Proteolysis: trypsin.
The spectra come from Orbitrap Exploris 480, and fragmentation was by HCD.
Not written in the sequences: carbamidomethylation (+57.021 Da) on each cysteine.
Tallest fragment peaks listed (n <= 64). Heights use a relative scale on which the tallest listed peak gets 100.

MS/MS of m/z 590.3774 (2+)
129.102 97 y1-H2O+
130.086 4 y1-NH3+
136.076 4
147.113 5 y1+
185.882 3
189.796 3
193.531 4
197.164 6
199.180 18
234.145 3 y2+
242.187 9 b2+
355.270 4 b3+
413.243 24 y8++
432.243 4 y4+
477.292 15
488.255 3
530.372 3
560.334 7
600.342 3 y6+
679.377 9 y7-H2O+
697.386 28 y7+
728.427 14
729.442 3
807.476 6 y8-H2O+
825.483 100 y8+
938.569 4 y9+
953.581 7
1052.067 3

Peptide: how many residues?
It contains 11 residues.

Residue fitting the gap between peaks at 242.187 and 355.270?
Measured gap 113.083 versus residue mass 113.084: a match to leucine or isoleucine (L/I).

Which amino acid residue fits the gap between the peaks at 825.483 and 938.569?
Gap of 113.086 observed, consistent with residue mass 113.084 for leucine or isoleucine (L/I).

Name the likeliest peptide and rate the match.
KLIKPPAPTSK
Reliability: 99%

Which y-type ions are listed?
y1, y2, y4, y6, y7, y8 and y9.

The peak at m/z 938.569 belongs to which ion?
m/z 938.569: y9+, the last 9 residues (IKPPAPTSK), charge 1+.